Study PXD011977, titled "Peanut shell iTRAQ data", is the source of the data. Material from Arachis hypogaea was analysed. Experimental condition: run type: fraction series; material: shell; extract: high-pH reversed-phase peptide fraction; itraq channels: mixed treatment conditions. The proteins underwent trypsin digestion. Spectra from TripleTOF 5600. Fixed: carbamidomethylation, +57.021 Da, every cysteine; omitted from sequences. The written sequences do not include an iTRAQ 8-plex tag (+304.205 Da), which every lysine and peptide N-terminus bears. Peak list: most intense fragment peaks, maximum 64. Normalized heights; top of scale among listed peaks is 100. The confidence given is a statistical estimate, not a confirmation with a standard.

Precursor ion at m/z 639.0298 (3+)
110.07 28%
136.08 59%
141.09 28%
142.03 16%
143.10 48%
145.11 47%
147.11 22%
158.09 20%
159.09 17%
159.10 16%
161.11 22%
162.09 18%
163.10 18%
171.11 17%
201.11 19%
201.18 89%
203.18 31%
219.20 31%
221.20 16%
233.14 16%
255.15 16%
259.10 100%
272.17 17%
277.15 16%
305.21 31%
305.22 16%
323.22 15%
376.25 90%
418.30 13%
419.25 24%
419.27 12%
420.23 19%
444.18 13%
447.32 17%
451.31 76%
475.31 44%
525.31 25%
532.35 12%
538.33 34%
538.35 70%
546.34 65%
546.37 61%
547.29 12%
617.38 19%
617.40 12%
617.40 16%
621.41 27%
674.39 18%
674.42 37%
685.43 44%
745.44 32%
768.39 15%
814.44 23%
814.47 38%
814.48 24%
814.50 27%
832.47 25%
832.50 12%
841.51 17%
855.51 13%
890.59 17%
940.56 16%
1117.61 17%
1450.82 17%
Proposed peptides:
#1 AVAAGASVEGLFSK, probability 0.99
Mods: only the fixed ones
Calculated mass: 1914.1036 Da
Cleavages seen: 12 of 13
Organism: Arachis hypogaea
Observed mass: 1914.068 Da
Order not fixed by the main ion series: V8-E9
Fragment assignments:
* 451.31 = y_1+
* 538.35 = y_2+
* 685.43 = y_3+
* 855.51 = y_5+
* 376.25 = b_1+
* 475.31 = b_2+
* 546.34 = b_3+
* 617.40 = b_4+
* 674.42 = b_5+
* 745.44 = b_6+
* 832.47 = b_7+
* 1117.61 = b_10+
* 419.25 = y_5-H2O++
* 814.47 = b_7-H2O+
* 447.32 = a_2+
* 305.21 = intact tag